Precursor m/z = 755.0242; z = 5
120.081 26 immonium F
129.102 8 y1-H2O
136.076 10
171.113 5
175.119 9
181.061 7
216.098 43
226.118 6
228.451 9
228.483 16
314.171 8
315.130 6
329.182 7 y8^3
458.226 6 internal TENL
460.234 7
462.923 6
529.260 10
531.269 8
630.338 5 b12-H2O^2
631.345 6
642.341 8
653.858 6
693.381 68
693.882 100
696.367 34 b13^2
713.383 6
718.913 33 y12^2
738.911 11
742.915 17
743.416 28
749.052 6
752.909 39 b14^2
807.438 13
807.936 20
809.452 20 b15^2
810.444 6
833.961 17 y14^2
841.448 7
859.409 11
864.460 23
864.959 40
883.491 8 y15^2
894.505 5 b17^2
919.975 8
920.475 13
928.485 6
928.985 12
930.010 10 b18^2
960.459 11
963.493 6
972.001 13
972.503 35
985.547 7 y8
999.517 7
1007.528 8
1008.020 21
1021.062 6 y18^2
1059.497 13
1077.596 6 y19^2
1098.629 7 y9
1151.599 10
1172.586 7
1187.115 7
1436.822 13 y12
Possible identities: {"KASLPNLSHVTENLIIGAFVTEPQIIQERPLTNK": "90%"}
Chemical formula: C169H280N46O51
Calculated mass: 3770.0731 Da
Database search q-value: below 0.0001
Organism: Homo sapiens

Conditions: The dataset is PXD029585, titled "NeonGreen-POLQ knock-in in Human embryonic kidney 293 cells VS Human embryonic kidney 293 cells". organism=Homo sapiens. Experimental condition: strain: HEK-293T; material: nuclear extract; extract: mNeonGreen-Trap immunoprecipitation. Digestion enzyme: trypsin. Instrument: Orbitrap Exploris 480; fragmentation: HCD.